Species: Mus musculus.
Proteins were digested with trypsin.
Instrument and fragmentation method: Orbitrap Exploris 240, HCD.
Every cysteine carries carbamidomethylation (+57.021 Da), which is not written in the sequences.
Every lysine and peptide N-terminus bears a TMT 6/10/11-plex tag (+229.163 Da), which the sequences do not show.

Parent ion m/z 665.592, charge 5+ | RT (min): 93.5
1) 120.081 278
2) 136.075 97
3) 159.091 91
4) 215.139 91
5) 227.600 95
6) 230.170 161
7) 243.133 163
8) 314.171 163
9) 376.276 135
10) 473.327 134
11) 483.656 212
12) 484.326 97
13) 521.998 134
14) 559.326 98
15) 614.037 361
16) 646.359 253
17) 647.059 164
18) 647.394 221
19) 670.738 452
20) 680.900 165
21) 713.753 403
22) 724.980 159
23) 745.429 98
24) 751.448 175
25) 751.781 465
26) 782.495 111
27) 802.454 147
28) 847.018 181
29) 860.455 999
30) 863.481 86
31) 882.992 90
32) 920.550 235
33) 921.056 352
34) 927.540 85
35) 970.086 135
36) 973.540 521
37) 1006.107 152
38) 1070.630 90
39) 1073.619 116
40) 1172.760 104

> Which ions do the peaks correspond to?
ion	m/z
y1 +K	376.276
y6++	724.980
y6+++	483.656
y7++ +D	782.495
y7+++	521.998
y8++ +E	847.018
y9++ +F	920.550
y9+++	614.037
y10++ +V	970.086
y10+++	647.059
y11+++ +A	670.738
y12+++ +E	713.753
y13+++ +I	751.448
b3 +ELS	559.326
b4 +S	646.359
b5 +V	745.429
b6 +D	860.455
b7 +L	973.540
int(IE-CO)	215.139
int(IE)	243.133
int(IEA)	314.171
immonium F	120.081
whole tag	230.170
y10+++ isotope	647.394
y9++ isotope	921.056

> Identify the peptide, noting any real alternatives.
1) ELSSVDLVIEAVFEDMNLKKK | 0.99

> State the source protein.
Peroxisomal bifunctional enzyme (Ehhadh, Q9DBM2), residues 366 to 386.

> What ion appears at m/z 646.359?
The ion b4 accounts for m/z 646.359: the first 4 residues (ELSS), charge 1+.

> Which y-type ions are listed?
y1, y6, y7, y8, y9, y10, y11, y12 and y13.

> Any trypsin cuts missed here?
Yes, 2; the enzyme did not cut after K19 and K20.